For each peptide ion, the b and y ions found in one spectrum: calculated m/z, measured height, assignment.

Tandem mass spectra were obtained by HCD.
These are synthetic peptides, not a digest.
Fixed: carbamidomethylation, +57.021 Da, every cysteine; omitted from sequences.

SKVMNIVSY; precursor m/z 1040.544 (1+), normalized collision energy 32
182.081 [34] (y1);
216.134 [395] (b2);
269.113 [80] (y2);
315.203 [395] (b3);
368.182 [79] (y3);
446.243 [399] (b4);
560.286 [370] (b5);
595.309 [118] (y5);
673.370 [1000] (b6);
772.439 [609] (b7);
859.471 [175] (b8)

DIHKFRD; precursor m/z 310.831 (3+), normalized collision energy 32
134.045 [45] (y1);
283.158 [23] (y4 2+);
290.146 [206] (y2);
351.688 [1000] (y5 2+);
408.230 [27] (y6 2+);
437.214 [712] (y3);
565.309 [882] (y4);
702.368 [52] (y5)

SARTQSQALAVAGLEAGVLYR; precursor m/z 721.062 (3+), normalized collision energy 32
158.092 [86] (b3 2+);
159.076 [27] (b2);
175.119 [1000] (y1);
315.178 [54] (b3);
338.182 [247] (y2);
380.191 [77] (b7 2+);
415.709 [405] (b8 2+);
451.266 [132] (y3);
472.251 [382] (b9 2+);
507.770 [589] (b10 2+);
544.284 [62] (b5);
550.335 [135] (y4);
557.304 [144] (b11 2+);
592.823 [64] (b12 2+);
607.356 [562] (y5);
621.333 [113] (b13 2+);
631.316 [49] (b6);
678.393 [559] (y6);
807.436 [594] (y7);
830.411 [425] (b8);
920.520 [204] (y8);
943.496 [199] (b9);
977.541 [938] (y9);
1014.533 [513] (b10);
1048.579 [552] (y10);
1113.601 [152] (b11);
1147.647 [139] (y11);
1184.638 [71] (b12);
1218.684 [79] (y12);
1241.660 [127] (b13)